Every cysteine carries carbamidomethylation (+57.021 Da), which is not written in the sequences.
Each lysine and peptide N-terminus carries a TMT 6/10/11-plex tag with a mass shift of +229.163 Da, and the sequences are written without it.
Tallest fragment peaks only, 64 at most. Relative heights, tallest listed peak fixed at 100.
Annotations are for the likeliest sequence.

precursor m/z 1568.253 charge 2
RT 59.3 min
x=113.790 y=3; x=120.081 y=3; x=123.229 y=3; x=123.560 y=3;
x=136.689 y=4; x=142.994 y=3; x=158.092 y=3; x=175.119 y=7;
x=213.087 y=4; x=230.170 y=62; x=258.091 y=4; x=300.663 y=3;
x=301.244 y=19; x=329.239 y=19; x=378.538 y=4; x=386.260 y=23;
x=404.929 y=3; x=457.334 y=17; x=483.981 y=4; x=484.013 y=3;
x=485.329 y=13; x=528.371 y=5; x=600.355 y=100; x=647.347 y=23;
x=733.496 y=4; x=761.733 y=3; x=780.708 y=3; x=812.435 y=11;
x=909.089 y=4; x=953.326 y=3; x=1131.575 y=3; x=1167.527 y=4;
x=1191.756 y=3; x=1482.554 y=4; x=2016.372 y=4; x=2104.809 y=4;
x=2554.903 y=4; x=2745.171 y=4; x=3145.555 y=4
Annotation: 120.081 F immonium, 158.092 y1-NH3, 175.119 y1, 213.087 internal-DP, 230.170 cleaved tag, 258.091 internal-PC, 301.244 a1, 329.239 b1, 386.260 b2, 457.334 a3, 485.329 b3, 600.355 b4, 647.347 y6, 812.435 b6
Leading candidate: VGVDPDQETYINYVFPCFDSAQSVR
Assignment confidence: 0.90
Mods: only the fixed ones
Elemental formula: C137[13C]4H208N33[15N]O45S
Monoisotopic mass: 3134.4858 Da
Bonds covered: 7 of 24
Protein match: Leucine-rich PPR motif-containing protein, mitochondrial (Lrpprc, Q6PB66)
Protein's organism: Mus musculus

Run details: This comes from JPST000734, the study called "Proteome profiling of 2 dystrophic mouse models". Sample: Mus musculus. Sample details: strain: C57BL/6 background; material: tibialis anterior muscle; health: mixed: healthy and Duchenne muscular dystrophy models; multiplexed genotypes: wild type, mdx, mdx52 (3 mice each); fraction: IEF fraction 05. The protease here was trypsin. Instrument and fragmentation method: Q Exactive, HCD.